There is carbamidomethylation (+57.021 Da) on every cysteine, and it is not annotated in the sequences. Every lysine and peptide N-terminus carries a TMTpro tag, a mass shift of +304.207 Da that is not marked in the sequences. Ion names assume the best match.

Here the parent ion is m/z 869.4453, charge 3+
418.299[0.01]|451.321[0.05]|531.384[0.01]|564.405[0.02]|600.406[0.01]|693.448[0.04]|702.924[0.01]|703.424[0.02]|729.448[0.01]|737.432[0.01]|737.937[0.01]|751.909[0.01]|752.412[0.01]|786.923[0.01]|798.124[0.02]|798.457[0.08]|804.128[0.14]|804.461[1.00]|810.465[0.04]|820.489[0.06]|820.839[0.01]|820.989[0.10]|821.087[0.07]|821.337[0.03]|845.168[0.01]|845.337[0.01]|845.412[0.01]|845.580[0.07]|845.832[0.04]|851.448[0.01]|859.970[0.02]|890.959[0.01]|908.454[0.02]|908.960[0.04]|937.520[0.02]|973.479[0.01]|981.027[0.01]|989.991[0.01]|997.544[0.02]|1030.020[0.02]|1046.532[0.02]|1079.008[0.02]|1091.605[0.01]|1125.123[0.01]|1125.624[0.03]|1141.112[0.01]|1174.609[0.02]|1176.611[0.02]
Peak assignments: y1 +K = 451.321, y2 +I = 564.405, y3 +E = 693.448, y5 +ED = 937.520, b1 +I = 418.299, b2 +I = 531.384, b7++ = 751.909, b3-H3PO4 = 600.406, b4-H3PO4 = 729.448, b7-H3PO4++ = 702.924, b10-H3PO4++ = 908.454, b7-H3PO4++ iso1 = 703.424, b7++ iso1 = 752.412, b10-H3PO4++ iso1 = 908.960
Suggested sequence: IIS[+79.9663]EKNES[+79.9663]EDEIK
Match confidence: strong
Modified residues: phosphorylation on S3 and phosphorylation on S8 | Chemical formula: C88[13C]21H185N19[15N]6O42P2 | Calculated mass: 2605.3111 Da | Error: +1.1 ppm | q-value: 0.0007 | Protein's organism: Plasmodium falciparum | Order not fixed by the main ion series: S3-E7, E9-D10

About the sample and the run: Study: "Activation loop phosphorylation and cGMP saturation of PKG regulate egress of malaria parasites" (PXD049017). The sample was prepared from Plasmodium falciparum 3D7. The study examines how stimulation loop phosphorylation (T695) and cGMP binding regulate the Plasmodium falciparum cGMP-dependent protein kinase PKG during egress. Schizonts from a PKG-GFP control line and rapamycin-treated T695A and T695E mutant lines were synchronised with compound 2, released for 15 minutes, and profiled by TMTpro 18-plex phosphoproteomics. All conditions are mixed in each run. Sample details: strain: 3D7; material: schizonts; treatment: compound 2 for 2 h then washout for 15 min; extract: phosphopeptides (SMOAC TiO2 and Fe-NTA), high pH reversed-phase fraction; tmt mix: PKG-GFP control, pkg T695A and pkg T695E lines (rapamycin treated), 3 biological x 2 technical replicates; fraction: 4. Proteins were digested with trypsin. Which instrument and fragmentation? Orbitrap Eclipse and CID.